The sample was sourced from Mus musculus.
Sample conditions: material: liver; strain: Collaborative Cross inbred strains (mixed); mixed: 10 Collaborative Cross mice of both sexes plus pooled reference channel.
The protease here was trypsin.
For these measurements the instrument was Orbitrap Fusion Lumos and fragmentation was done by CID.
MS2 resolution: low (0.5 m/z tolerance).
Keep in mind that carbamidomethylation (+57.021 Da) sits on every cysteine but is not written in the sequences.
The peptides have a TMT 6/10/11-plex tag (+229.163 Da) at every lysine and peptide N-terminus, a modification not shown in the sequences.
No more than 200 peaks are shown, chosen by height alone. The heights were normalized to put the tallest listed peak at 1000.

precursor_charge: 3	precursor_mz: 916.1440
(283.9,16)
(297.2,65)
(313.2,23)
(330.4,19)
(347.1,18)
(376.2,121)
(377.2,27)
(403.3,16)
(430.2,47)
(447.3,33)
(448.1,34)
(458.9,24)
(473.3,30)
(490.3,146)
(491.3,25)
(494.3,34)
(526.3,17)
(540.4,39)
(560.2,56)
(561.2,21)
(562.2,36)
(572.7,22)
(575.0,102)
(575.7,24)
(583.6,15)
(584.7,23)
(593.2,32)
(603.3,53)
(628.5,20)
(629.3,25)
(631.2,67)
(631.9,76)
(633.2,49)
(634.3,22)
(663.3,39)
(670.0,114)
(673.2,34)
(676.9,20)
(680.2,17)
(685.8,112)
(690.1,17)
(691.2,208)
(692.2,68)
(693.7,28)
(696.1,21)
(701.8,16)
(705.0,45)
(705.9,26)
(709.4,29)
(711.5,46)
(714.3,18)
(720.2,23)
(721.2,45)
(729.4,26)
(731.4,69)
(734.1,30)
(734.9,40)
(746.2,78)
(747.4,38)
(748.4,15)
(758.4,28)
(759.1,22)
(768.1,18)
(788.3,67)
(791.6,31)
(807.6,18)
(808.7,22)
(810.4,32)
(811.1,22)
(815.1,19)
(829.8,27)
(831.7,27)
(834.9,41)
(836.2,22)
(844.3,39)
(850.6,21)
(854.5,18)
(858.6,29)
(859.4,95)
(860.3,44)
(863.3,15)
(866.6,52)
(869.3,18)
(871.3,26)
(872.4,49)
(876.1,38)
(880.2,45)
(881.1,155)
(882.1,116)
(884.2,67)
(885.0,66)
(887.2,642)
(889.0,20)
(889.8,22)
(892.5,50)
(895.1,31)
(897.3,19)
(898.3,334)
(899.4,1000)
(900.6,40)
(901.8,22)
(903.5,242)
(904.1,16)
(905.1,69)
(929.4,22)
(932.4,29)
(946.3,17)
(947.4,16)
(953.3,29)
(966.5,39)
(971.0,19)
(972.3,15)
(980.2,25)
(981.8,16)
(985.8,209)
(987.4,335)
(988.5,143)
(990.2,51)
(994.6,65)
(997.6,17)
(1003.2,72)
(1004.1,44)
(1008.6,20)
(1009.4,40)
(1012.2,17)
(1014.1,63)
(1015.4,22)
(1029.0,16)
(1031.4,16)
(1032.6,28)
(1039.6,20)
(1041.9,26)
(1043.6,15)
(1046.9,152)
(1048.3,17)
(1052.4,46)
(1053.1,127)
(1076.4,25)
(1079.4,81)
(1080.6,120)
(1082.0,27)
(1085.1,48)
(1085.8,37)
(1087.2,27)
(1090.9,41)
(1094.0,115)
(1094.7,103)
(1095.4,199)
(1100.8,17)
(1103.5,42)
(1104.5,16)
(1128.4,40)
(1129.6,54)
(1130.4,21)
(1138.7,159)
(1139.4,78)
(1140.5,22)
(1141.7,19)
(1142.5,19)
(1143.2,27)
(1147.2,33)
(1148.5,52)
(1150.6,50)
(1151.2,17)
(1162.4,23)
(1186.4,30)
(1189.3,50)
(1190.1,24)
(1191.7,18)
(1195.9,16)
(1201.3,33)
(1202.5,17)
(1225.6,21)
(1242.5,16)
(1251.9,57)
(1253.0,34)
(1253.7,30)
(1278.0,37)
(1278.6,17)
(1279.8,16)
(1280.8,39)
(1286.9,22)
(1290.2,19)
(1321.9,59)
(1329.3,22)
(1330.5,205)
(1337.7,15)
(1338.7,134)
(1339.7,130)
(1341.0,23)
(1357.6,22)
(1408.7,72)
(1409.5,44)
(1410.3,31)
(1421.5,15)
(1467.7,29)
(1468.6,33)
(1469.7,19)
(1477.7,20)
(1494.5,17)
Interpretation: NFAALLGYSIEPIMLYQDMTAR (confidence 0.99)
Modified residues: only the fixed ones; Formula: C122[13C]4H197N28[15N]O35S2; Theoretical neutral mass: 2745.4073 Da; Intensity explained: 18%; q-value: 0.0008; Taxon: Mus musculus; Observed mass: 2745.410 Da
Fragment matches: 562.2 = b3, 593.2 = y5, 670.0 = y11++, 859.4 = b6, 860.3 = b6 iso1, 899.4 = b7-NH3, 1079.4 = b8, 1138.7 = a9, 1338.7 = y11, 1339.7 = y11 iso1, 1408.7 = b11, 1467.7 = y12, 1468.6 = y12 iso1